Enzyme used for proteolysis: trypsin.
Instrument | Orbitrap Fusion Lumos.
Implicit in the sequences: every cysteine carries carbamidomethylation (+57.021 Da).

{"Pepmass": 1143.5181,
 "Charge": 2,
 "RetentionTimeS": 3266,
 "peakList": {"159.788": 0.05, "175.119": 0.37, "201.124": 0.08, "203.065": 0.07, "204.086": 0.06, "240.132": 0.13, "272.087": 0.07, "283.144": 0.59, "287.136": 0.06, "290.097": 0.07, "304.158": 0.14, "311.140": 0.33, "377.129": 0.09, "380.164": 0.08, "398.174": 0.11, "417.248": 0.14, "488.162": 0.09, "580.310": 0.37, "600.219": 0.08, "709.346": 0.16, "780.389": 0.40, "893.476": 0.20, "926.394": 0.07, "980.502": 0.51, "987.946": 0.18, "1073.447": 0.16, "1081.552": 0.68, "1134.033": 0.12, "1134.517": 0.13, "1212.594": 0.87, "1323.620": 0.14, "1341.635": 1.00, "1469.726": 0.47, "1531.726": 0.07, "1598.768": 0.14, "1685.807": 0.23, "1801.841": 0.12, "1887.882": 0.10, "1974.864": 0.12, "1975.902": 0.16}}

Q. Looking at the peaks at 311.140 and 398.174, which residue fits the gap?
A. They sit 87.034 apart, and that matches serine (S) (residue mass 87.032).

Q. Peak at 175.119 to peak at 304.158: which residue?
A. A gap of 129.039 fits glutamate (E), residue mass 129.043.

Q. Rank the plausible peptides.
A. FYSSNSEKDM(+15.99)TSLAEYIER
Posterior probability: 99%

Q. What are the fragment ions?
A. y1 at 175.119; y2 at 304.158; y3 at 417.248; y4 at 580.310; y5 at 709.346; y6 at 780.389; y7 at 893.476; y8 at 980.502; y9 at 1081.552; y15 at 1801.841; y17 at 1975.902; b2 at 311.140; b3 at 398.174; y2-NH3 at 287.136; b3-H2O at 380.164; b8-NH3 at 926.394; a2 at 283.144; precursor-H2O++ at 1134.517; internal-SL at 201.124